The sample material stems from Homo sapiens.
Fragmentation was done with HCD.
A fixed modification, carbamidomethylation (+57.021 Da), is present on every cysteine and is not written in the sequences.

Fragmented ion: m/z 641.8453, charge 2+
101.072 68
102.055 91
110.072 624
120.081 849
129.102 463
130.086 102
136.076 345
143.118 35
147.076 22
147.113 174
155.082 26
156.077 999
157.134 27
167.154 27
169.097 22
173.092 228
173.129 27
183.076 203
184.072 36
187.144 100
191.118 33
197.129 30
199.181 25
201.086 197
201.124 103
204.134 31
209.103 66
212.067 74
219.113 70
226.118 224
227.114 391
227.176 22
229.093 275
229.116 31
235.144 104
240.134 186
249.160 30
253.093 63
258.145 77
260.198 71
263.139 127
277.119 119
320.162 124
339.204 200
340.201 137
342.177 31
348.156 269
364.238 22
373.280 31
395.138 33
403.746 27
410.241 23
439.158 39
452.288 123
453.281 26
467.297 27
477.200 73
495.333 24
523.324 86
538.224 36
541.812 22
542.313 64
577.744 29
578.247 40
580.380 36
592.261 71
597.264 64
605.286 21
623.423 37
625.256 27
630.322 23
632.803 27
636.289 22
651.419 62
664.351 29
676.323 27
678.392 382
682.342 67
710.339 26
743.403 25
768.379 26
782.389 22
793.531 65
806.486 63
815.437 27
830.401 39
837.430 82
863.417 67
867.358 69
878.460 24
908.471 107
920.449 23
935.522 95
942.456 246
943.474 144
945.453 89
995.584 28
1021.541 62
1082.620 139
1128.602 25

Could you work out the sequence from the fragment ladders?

The neutral mass of the precursor (m/z 641.8453, 2+) is 1281.676 Da.

The y ladder begins at 19.018 (water plus a proton) and is read from the C-terminus:
y1 156.077: +137.059 = H
y2 227.114: +71.037 = A
y3 340.201: +113.087 = L/I
y4 453.281: +113.080 = L/I
y6 678.392: +225.111 = a gap consistent with P + Q
y7 806.486: +128.094 = K
y8 935.522: +129.036 = E
Gap between the last y ion and the whole peptide (MH+): 347.16 = a stretch that the mass alone does not identify

b-ion series, N-terminus onward, starting at 1.007 (a proton):
b2 201.086: +200.079 = a gap consistent with A + E
b3 348.156: +147.070 = F
b4 477.200: +129.044 = E
b5 605.286: +128.086 = K
b7 830.401: +225.115 = a gap consistent with P + Q
b8 943.474: +113.073 = L/I
Gap between the last b ion and the whole peptide (MH+, less water): 321.20 = a stretch that the mass alone does not identify

From these steps alone: [200.079 Da]FEK[225.115 Da]LLAH. Each L may be isoleucine.

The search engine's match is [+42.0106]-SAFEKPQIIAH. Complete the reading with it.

200.079: [+42.0106]-SA, 200.080 by calculation
225.115: PQ, 225.111 by calculation
Total: 1281.672 Da calculated, 1281.676 Da from the precursor.

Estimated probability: 0.99
Marked peaks:
* 101.07 = Imm-Q
* 102.06 = a1
* 110.07 = Imm-H
* 120.08 = Imm-F
* 156.08 = y1
* 173.09 = a2
* 183.08 = b2-H2O
* 191.12 = int AF-CO
* 199.18 = int II-CO
* 201.09 = b2
* 209.10 = y2-H2O
* 219.11 = int AF
* 226.12 = int PQ
* 227.11 = y2
* 227.18 = int II
* 240.13 = int EK-H2O
* 258.15 = int EK
* 277.12 = int FE
* 320.16 = a3
* 339.20 = int PQI
* 340.20 = y3
* 348.16 = b3
* 403.75 = y7++
* 452.29 = int PQII
* 453.28 = y4
* 467.30 = int KPQI
* 477.20 = b4
* 523.32 = int PQIIA
* 541.81 = y9++
* 605.29 = b5
* 678.39 = y6
* 806.49 = y7
* 830.40 = b7
* 935.52 = y8
* 943.47 = b8
* 1082.62 = y9